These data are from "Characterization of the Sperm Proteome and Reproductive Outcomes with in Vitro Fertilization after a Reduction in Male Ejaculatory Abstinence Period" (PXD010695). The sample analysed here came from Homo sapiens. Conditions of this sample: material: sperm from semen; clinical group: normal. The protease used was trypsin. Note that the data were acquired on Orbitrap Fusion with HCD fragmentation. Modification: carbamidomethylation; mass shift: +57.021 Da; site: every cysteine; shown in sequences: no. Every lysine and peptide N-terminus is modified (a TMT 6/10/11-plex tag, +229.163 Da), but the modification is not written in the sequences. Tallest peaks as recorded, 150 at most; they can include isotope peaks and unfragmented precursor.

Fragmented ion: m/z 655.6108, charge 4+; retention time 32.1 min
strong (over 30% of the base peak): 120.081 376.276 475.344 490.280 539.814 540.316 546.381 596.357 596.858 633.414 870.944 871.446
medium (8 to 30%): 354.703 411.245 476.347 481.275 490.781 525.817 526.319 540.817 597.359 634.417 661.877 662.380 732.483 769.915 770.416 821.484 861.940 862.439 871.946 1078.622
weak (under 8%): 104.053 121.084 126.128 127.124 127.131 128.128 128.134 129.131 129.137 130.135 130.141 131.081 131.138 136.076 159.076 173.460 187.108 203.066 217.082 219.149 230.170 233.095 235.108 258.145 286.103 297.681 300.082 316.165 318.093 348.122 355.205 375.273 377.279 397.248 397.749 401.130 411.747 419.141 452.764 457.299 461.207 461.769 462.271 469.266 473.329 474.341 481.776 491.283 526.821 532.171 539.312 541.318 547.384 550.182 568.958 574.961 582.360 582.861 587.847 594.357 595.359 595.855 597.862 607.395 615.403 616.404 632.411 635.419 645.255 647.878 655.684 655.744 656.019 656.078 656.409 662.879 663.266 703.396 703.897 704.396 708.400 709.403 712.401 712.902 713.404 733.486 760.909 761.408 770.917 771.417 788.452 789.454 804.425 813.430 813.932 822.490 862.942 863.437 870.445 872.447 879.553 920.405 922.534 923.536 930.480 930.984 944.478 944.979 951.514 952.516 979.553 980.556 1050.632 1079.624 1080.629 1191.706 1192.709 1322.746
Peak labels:
| m/z | ion |
|---|---|
| 376.276 | y1 |
| 475.344 | y2 |
| 546.381 | y3 |
| 633.414 | y4 |
| 732.483 | y5 |
| 879.553 | y6 |
| 457.299 | b2 |
| 594.357 | b3 |
| 297.681 | b3^2 |
| 708.400 | b4 |
| 354.703 | b4^2 |
| 821.484 | b5 |
| 411.245 | b5^2 |
| 922.534 | b6 |
| 461.769 | b6^2 |
| 979.553 | b7 |
| 490.280 | b7^2 |
| 1078.622 | b8 |
| 539.814 | b8^2 |
| 1191.706 | b9 |
| 596.357 | b9^2 |
| 1322.746 | b10 |
| 661.877 | b10^2 |
| 712.401 | b11^2 |
| 769.915 | b12^2 |
| 813.430 | b13^2 |
| 870.944 | b14^2 |
| 944.478 | b15^2 |
| 615.403 | y4-H2O |
| 452.764 | b6-H2O^2 |
| 481.275 | b7-H2O^2 |
| 587.847 | b9-NH3^2 |
| 703.396 | b11-H2O^2 |
| 760.909 | b12-H2O^2 |
| 804.425 | b13-H2O^2 |
| 861.940 | b14-H2O^2 |
| 1050.632 | a8 |
| 131.081 | int TG-CO |
| 159.076 | int TG |
| 187.108 | int VS |
| 203.066 | int DS |
| 217.082 | int TD |
| 233.095 | int MT |
| 258.145 | int TGV |
| 300.082 | int DSD-H2O |
| 318.093 | int DSD |
| 348.122 | int MTD |
| 419.141 | int TDSD |
| 461.207 | int LMTD |
| 104.053 | Imm-M |
| 120.081 | Imm-F |
| 230.170 | intact tag |
| 126.128 | reporter ion |
| 127.124 | reporter ion |
| 127.131 | reporter ion |
| 128.128 | reporter ion |
| 128.134 | reporter ion |
| 129.131 | reporter ion |
| 129.137 | reporter ion |
| 130.135 | reporter ion |
| 130.141 | reporter ion |
| 131.138 | reporter ion |
| 121.084 | Imm-F M+1 |
| 355.205 | b4^2 M+1 |
| 377.279 | y1 M+1 |
| 411.747 | b5^2 M+1 |
| 462.271 | b6^2 M+1 |
| 476.347 | y2 M+1 |
| 481.776 | b7-H2O^2 M+1 |
| 490.781 | b7^2 M+1 |
| 491.283 | b7^2 M+2 |
| 540.316 | b8^2 M+1 |
| 540.817 | b8^2 M+2 |
| 541.318 | b8^2 M+3 |
| 547.384 | y3 M+1 |
| 595.359 | b3 M+1 |
| 596.858 | b9^2 M+1 |
| 597.359 | b9^2 M+2 |
| 597.862 | b9^2 M+3 |
| 616.404 | y4-H2O M+1 |
| 634.417 | y4 M+1 |
| 635.419 | y4 M+2 |
| 662.380 | b10^2 M+1 |
| 662.879 | b10^2 M+2 |
| 703.897 | b11-H2O^2 M+1 |
| 704.396 | b11-H2O^2 M+2 |
| 709.403 | b4 M+1 |
| 712.902 | b11^2 M+1 |
| 713.404 | b11^2 M+2 |
| 733.486 | y5 M+1 |
| 761.408 | b12-H2O^2 M+1 |
| 770.416 | b12^2 M+1 |
| 770.917 | b12^2 M+2 |
| 771.417 | b12^2 M+3 |
| 813.932 | b13^2 M+1 |
| 822.490 | b5 M+1 |
| 862.439 | b14-H2O^2 M+1 |
| 862.942 | b14-H2O^2 M+2 |
| 863.437 | b14-H2O^2 M+3 |
| 871.446 | b14^2 M+1 |
| 871.946 | b14^2 M+2 |
| 872.447 | b14^2 M+3 |
| 923.536 | b6 M+1 |
| 944.979 | b15^2 M+1 |
| 980.556 | b7 M+1 |
| 1079.624 | b8 M+1 |
| 1080.629 | b8 M+2 |
| 1192.709 | b9 M+1 |
Possible identities:
1. NLHNITGVLMTDSDFVSAVK - firm
PTMs: only the fixed ones; Chemical formula: C110[13C]8H193N27[15N]2O35S; Calculated mass: 2618.4144 Da; Intensity explained: 88%; Source protein: A-kinase anchor protein 4 (AKAP4, Q5JQC9); Location: 389-408; Order not fixed by the main ion series: N1-L2